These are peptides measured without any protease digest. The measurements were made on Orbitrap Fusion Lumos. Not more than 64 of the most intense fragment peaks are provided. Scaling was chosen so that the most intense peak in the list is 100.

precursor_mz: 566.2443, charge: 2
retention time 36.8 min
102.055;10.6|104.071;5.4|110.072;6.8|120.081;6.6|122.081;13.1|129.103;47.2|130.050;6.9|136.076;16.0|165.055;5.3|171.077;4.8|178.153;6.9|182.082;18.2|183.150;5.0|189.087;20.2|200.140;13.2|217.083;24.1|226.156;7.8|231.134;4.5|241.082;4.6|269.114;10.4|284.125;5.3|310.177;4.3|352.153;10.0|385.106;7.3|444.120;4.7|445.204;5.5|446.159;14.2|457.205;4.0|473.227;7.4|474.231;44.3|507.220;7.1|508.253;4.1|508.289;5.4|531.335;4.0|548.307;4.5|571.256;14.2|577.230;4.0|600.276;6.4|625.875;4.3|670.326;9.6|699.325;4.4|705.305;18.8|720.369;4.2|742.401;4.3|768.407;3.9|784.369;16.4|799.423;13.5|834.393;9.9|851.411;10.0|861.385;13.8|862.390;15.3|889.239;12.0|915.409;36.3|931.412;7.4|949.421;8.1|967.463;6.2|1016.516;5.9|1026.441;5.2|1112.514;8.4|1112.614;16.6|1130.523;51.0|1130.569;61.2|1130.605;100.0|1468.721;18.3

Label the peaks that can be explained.
915.409 [y7], 217.083 [b2], 189.087 [a2], 182.082 [y1], 784.369 [y6], 136.076 [immonium Y], 571.256 [y4], 102.055 [immonium E], 851.411 [y7-CH4SO], 670.326 [y5], 1026.441 [y8-H2O], 310.177 [y2], 720.369 [y6-CH4SO]

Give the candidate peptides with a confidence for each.
SEMNVNM(+15.99)KY [firm, 99%]

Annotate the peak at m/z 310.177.
m/z 310.177 corresponds to y2, i.e. the last 2 residues (KY), charge 1+.

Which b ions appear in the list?
b2.